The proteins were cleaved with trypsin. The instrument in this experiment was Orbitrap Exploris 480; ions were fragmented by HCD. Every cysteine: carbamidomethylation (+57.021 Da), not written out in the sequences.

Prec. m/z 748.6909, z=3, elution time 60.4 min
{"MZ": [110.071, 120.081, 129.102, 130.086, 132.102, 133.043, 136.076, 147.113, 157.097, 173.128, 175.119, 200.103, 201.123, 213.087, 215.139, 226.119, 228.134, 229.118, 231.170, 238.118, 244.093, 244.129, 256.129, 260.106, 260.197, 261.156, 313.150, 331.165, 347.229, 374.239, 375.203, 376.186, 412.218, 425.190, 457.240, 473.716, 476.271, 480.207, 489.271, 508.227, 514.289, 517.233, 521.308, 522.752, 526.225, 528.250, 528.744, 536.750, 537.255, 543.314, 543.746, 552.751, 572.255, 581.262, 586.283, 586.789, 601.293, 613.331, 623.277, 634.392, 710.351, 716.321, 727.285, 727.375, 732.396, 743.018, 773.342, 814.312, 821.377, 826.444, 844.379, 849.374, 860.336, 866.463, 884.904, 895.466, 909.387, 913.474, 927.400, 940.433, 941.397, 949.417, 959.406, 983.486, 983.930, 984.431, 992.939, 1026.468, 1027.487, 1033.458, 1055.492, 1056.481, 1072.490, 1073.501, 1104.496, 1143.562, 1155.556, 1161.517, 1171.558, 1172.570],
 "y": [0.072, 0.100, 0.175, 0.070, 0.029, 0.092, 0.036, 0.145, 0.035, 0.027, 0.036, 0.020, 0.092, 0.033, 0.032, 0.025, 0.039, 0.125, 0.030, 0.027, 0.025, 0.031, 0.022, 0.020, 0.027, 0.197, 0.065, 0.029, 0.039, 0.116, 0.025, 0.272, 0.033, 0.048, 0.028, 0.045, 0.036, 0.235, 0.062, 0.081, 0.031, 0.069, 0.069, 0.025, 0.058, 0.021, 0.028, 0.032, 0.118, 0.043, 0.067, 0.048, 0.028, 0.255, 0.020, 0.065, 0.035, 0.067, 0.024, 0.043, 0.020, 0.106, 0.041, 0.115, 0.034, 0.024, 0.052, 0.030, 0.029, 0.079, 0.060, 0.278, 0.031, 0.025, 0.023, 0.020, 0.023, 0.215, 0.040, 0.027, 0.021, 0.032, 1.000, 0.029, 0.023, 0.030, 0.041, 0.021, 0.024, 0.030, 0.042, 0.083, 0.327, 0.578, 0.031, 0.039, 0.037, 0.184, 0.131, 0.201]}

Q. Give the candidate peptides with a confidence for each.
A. VTREDDGADIVCSVNHESLK
How sure: secure

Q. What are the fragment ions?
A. 110.071 is immonium H, 129.102 is y1-H2O, 130.086 is y1-NH3, 133.043 is immonium C(cam), 147.113 is y1, 173.128 is a2, 201.123 is b2, 229.118 is int DI, 244.093 is int DGA, 260.106 is int VC, 260.197 is y2, 347.229 is y3, 457.240 is y8 2+, 476.271 is y4, 480.207 is b9 2+, 528.250 is y9-H2O 2+, 528.744 is y9-NH3 2+, 536.750 is b10 2+, 537.255 is y9 2+, 586.283 is b11 2+, 586.789 is y10 2+, 601.293 is b5, 613.331 is y5, 710.351 is y6-NH3, 716.321 is b6, 727.375 is y6, 743.018 is parent-NH3 3+, 773.342 is b7, 826.444 is y7, 844.379 is b8, 884.904 is b16 2+, 895.466 is y8-H2O, 913.474 is y8, 941.397 is b9-H2O, 949.417 is b17 2+, 959.406 is b9, 983.930 is b18-H2O 2+, 984.431 is b18-NH3 2+, 992.939 is b18 2+, 1055.492 is y9-H2O, 1056.481 is y9-NH3, 1072.490 is b10, 1073.501 is y9, 1143.562 is a11, 1155.556 is y10-NH3, 1171.558 is b11, 1172.570 is y10

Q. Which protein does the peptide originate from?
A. Cell adhesion molecule 3 (CADM3, A0A3Q1M7P7), residues 235 to 254.

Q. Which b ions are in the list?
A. b2, b5, b6, b7, b8, b9, b10, b11, b16, b17 and b18.

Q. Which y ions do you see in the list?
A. y1, y2, y3, y4, y5, y6, y7, y8, y9 and y10.